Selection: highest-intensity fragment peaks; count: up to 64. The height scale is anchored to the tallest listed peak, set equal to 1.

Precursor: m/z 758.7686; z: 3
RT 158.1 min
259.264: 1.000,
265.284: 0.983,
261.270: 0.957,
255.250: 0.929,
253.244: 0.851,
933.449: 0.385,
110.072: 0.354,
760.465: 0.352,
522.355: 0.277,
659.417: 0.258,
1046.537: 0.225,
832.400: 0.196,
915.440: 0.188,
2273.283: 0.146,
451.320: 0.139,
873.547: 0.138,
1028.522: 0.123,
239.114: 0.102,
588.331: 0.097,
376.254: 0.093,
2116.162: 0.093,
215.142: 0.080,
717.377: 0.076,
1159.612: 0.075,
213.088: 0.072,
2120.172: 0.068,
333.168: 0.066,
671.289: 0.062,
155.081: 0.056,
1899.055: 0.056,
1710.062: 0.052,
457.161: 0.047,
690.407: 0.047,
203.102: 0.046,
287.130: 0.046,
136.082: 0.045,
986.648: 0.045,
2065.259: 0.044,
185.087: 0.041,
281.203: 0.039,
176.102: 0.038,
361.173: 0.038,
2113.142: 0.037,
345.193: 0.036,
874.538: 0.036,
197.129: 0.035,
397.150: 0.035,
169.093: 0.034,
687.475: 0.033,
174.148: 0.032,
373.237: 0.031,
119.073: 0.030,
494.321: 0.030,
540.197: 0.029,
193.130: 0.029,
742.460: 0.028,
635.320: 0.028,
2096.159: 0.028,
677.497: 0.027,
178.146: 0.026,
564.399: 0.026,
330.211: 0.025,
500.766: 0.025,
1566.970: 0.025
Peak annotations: 451.320 -> y1 +K(+304.21) | 522.355 -> y2 +A | 659.417 -> y3 +H | 330.211 -> y3^2 | 760.465 -> y4 +T | 873.547 -> y5 +L | 986.648 -> y6 +L | 1899.055 -> y14 | 376.254 -> b1 +(+304.21)-A | 588.331 -> b3 +PD | 717.377 -> b4 +E | 832.400 -> b5 +D | 933.449 -> b6 +T | 1046.537 -> b7 +L | 1159.612 -> b8 +I | 742.460 -> y4-18 | 915.440 -> b6-18 | 1028.522 -> b7-18 | 671.289 -> int. PDEDTL | 110.072 -> immonium H
Proposed peptide: (+304.21)-APDEDTLIELLTHAK(+304.21)
Assignment confidence: high
Modified residues: a TMTpro tag on the N-terminus and a TMTpro tag on K15 | Molecular formula: C89[13C]14H170N20[15N]4O32 | Mass error: +3.3 ppm | Precursor neutral mass: 2273.284 Da | Residues the ladder does not order: P2-D3

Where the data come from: The specimen is from Cricetulus griseus. Conditions of this sample: run type: fraction series; strain: CHO-K1 GS; material: cells; extract: tryptic peptides, high pH reversed-phase fraction; fraction: fraction 3. The sample was digested using trypsin. The peptides were measured on timsTOF Pro.